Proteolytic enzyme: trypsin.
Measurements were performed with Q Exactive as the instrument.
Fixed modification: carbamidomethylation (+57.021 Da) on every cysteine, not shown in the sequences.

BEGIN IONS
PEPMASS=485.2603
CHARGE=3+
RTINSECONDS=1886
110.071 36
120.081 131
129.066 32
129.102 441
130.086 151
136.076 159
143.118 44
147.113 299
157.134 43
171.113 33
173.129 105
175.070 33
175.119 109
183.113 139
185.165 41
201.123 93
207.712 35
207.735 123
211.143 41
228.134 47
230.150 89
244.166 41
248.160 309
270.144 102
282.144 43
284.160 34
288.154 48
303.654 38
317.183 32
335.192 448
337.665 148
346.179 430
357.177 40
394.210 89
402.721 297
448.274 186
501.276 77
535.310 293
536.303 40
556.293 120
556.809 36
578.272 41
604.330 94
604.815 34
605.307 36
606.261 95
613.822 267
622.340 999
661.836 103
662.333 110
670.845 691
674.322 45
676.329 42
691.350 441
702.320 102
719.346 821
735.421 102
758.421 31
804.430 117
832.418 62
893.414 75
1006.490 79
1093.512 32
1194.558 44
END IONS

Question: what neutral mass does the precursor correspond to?
1452.759 Da, from (m/z − 1.00728) × 3.

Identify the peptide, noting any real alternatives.
  LNDRGYISSLSTK (0.99)

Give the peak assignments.
y1-H2O (129.102) | y1-NH3 (130.086) | Imm-Y (136.076) | y1 (147.113) | int(IS-CO) (173.129) | int(SS) (175.070) | int(IS-H2O) (183.113) | int(IS) (201.123) | b2 (228.134) | y2-H2O (230.150) | y2 (248.160) | int(ISS-H2O) (270.144) | int(ISS) (288.154) | y3-H2O (317.183) | y3 (335.192) | y4 (448.274) | y5 (535.310) | y6-H2O (604.330) | y11-H2O^2 (604.815) | y6-NH3 (605.307) | y11^2 (613.822) | y6 (622.340) | y12-H2O^2 (661.836) | y12-NH3^2 (662.333) | y12^2 (670.845) | a6 (691.350) | b6-NH3 (702.320) | b6 (719.346) | y7 (735.421) | b9 (1006.490)

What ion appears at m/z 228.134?
The ion b2 accounts for m/z 228.134: the first 2 residues (LN), charge 1+.

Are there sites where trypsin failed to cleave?
1 in total, after R4.

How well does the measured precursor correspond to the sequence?
Error in ppm: +1.2 (calculated m/z 485.2597).